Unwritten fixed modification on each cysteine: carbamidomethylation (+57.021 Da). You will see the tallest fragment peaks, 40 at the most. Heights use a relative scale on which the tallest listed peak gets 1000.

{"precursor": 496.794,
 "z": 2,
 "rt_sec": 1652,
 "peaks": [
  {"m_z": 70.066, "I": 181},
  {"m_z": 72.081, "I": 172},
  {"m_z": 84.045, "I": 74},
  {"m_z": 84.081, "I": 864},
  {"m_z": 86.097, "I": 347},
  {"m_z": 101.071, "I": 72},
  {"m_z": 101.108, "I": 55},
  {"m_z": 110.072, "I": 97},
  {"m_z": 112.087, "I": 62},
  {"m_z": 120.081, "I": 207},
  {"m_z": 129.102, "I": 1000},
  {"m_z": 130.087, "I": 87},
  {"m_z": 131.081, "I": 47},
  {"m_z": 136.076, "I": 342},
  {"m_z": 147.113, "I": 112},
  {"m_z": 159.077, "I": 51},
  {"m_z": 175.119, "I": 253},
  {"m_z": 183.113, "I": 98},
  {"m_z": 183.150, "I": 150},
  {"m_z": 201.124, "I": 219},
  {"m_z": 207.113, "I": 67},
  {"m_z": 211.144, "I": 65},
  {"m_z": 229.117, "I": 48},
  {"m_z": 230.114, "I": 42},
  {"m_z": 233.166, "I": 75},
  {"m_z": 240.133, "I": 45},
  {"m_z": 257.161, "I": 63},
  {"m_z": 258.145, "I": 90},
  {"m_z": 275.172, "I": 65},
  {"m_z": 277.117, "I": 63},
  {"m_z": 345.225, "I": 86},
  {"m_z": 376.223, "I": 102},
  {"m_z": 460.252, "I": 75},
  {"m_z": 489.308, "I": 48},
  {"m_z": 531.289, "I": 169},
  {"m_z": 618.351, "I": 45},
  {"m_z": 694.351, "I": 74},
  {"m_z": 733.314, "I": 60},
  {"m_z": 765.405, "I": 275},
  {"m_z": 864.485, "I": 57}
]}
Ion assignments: 147.113 -> y1 | 275.172 -> y2 | 376.223 -> y3 | 489.308 -> y4 | 618.351 -> y5 | 765.405 -> y6 | 864.485 -> y7 | 129.102 -> y1-H2O | 130.087 -> y1-NH3 | 257.161 -> y2-H2O | 258.145 -> y2-NH3 | 211.144 -> b2-NH3 | 101.108 -> a1 | 72.081 -> imm. V | 84.045 -> imm. E-H2O | 84.081 -> imm. K-NH3 | 86.097 -> imm. L/I | 101.071 -> imm. Q | 120.081 -> imm. F
Rank 1: KVFELTQK
Reliability: very high, 99%
Chemical formula: C46H77N11O13
Calculated mass: 991.5702 Da
Matched intensity: 62%
Cleavages seen: 7 of 7
Protein: Fumarate hydratase class I (OGH68_23660, A0ABY6IAZ1)
Protein positions: 273-280
Observed mass: 991.573 Da

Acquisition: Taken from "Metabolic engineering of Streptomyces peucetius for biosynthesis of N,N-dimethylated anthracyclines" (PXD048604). The biological material was derived from Streptomyces peucetius subsp. caesius. Protein cleavage by trypsin. Setup: Q Exactive HF, HCD.